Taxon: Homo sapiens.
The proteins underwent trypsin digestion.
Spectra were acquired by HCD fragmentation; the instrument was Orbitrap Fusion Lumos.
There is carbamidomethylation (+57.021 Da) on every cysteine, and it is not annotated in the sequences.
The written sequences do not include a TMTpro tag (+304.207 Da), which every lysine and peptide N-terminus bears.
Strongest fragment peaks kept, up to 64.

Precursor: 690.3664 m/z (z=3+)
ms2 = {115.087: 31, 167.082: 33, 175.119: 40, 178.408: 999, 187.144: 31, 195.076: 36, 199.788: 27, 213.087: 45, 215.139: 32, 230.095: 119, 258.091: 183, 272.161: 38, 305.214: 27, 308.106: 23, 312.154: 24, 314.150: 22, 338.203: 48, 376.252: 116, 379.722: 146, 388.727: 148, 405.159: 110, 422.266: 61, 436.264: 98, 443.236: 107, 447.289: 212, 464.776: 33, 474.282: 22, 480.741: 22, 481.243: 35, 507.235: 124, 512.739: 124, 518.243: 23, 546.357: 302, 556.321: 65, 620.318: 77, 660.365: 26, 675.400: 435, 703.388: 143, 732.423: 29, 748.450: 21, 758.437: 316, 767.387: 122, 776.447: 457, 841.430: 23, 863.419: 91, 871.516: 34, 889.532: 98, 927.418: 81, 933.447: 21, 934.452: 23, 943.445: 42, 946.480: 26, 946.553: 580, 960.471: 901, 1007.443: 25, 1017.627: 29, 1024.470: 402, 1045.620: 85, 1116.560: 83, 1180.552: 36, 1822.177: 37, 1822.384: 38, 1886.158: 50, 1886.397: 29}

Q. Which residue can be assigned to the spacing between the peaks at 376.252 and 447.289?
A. Between the peaks lies a gap of 71.037, matching alanine (A), for which the residue mass is 71.037.

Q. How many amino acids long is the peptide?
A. Residue count: 17.

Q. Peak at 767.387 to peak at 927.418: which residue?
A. Observed 160.031, residue mass 160.031, matched to cysteine (C) with carbamidomethylation.

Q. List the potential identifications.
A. AAVETLGVPCFLGGM(ox)AR
Match confidence: near certain, 99%
Also possible: none

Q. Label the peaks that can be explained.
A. y1 = 175.119, internal TL-CO = 187.144, internal TL = 215.139, internal PC-CO = 230.095, internal PC = 258.091, internal TLG = 272.161, cleaved tag = 305.214, internal CF = 308.106, b1 = 376.252, internal PCF = 405.159, y5-CH4SO = 443.236, b2 = 447.289, y9-CH4SO²⁺ = 480.741, y5 = 507.235, y9²⁺ = 512.739, internal PCFL = 518.243, b3 = 546.357, y6-CH4SO = 556.321, y6 = 620.318, b4 = 675.400, y7-CH4SO = 703.388, a5 = 748.450, b5-H2O = 758.437, y7 = 767.387, b5 = 776.447, y8-CH4SO = 863.419, b6-H2O = 871.516, b6 = 889.532, y8 = 927.418, b7 = 946.553, y9-CH4SO = 960.471, y9-NH3 = 1007.443, a8 = 1017.627, y9 = 1024.470, b8 = 1045.620, y11-CH4SO = 1116.560, y11 = 1180.552

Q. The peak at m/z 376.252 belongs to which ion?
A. At m/z 376.252: b1, corresponding to the first residue (A), charge 1+.